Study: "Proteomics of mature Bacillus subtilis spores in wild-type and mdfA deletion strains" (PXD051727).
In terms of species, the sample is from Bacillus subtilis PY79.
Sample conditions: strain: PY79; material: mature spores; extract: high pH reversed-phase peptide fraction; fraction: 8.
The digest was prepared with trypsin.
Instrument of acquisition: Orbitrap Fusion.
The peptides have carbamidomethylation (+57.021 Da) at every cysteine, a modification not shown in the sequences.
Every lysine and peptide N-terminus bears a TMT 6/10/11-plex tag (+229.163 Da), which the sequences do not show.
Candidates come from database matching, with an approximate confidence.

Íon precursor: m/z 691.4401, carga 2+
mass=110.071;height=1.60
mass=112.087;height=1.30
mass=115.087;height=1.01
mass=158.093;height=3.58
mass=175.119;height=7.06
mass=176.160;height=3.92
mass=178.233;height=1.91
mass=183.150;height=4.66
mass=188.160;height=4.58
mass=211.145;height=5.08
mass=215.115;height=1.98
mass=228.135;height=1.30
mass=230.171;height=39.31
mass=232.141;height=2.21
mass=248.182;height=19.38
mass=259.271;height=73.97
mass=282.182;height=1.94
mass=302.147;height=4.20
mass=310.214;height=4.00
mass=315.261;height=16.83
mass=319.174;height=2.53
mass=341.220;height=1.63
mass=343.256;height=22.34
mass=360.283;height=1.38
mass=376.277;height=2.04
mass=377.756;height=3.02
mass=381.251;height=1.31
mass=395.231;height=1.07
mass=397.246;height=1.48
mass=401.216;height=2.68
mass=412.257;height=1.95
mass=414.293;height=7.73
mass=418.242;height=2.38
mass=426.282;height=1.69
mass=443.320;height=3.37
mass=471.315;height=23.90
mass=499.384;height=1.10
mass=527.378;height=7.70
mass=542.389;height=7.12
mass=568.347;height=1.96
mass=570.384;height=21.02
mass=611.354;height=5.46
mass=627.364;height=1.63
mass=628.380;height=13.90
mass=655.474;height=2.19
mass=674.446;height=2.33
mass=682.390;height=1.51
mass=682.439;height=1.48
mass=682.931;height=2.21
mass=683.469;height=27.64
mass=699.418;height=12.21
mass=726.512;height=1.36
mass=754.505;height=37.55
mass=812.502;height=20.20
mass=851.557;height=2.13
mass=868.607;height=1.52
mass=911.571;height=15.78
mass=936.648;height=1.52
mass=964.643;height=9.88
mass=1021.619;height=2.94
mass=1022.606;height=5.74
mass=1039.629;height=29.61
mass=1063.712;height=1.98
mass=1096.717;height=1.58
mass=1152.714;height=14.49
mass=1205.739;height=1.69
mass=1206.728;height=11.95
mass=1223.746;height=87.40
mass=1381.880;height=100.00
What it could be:
1. LQVLAPIVSGR (near certain)
Modified residues: only the fixed ones
Formula: C60[13C]4H113N16[15N]O16
Calculated monoisotopic mass: 1380.8656 Da
Mass error: +0.1 ppm
Intensity explained: 65%
Bond coverage: 10 of 10
Protein: UvrABC system protein A (uvrA, O34863)
Taxon: Bacillus subtilis
Matched peaks:
175.12: y(1)
232.14: y(2)
319.17: y(3)
418.24: y(4)
628.38: y(6)
699.42: y(7)
812.50: y(8)
911.57: y(9)
1039.63: y(10)
343.26: b(1)
471.32: b(2)
570.38: b(3)
683.47: b(4)
754.51: b(5)
851.56: b(6)
964.64: b(7)
1063.71: b(8)
158.09: y(1)-NH3
215.12: y(2)-NH3
302.15: y(3)-NH3
401.22: y(4)-NH3
611.35: y(6)-NH3
682.39: y(7)-NH3
1021.62: y(10)-H2O
1022.61: y(10)-NH3
315.26: a(1)
443.32: a(2)
542.39: a(3)
655.47: a(4)
726.51: a(5)
936.65: a(7)
682.44: parent-H2O^2
682.93: parent-NH3^2
1381.88: parent
183.15: internal PI-CO
211.15: internal PI
228.14: internal QV
282.18: internal LAP
310.21: internal PIV
341.22: internal QVL
381.25: internal VLAP
397.25: internal PIVS
412.26: internal QVLA
112.09: R-NH3 immonium
230.17: intact tag